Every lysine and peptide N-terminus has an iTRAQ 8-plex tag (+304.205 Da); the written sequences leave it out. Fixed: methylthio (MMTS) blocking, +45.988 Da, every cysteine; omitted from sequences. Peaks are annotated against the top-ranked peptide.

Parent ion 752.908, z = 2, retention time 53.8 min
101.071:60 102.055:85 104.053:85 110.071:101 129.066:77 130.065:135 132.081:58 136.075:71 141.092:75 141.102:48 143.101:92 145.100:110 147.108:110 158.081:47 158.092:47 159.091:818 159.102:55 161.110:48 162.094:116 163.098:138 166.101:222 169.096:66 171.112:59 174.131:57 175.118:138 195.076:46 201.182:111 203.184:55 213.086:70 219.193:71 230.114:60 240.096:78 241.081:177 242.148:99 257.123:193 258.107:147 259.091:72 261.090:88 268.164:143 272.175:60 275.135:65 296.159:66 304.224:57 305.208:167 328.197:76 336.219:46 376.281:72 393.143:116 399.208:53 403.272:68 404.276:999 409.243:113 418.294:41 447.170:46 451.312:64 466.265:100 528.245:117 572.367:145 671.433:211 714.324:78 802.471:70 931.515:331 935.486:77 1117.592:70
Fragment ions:
101.07: imm(Q)
102.06: imm(E)
104.05: imm(M)
129.07: y1-18
159.09: imm(W)
257.12: y2-18
258.11: y2-17
268.16: internal-PAV
275.14: y2
305.21: whole tag
376.28: a1
404.28: b1
528.25: internal-PAVME
572.37: b3
671.43: b4
714.32: internal-PAVMEW
802.47: b5
931.52: b6
1117.59: b7
Possible sequences:
- VPAVMEWIQQ (very high, 99%)
Chemical formula: C62[13C]7H109N16[15N]O18S | Monoisotopic mass: 1503.8062 Da | Bonds covered: 7 of 9 | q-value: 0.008 | Protein: Chymotrypsin-like elastase family member 1 (CELA1, A0A0V1J749) | Residues: 268-277 | Species: Trichinella pseudospiralis | Observed mass: 1503.801 Da

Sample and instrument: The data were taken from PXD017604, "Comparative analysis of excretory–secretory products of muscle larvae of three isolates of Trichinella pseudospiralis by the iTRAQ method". The specimen is from Trichinella pseudospiralis. Excretory-secretory products of muscle larvae from three geographic isolates of Trichinella pseudospiralis (Russia, USA, Australia) were compared by iTRAQ-based quantitative proteomics. Each isolate was labelled with two iTRAQ channels, and all six were pooled, so every run holds all isolates. Recorded for this sample: material: excretory-secretory products of muscle larvae; time: muscle larva stage; isolates mixed: USA, Australia, Russia (2 channels each). Digestion: trypsin. Instrument = Q Exactive.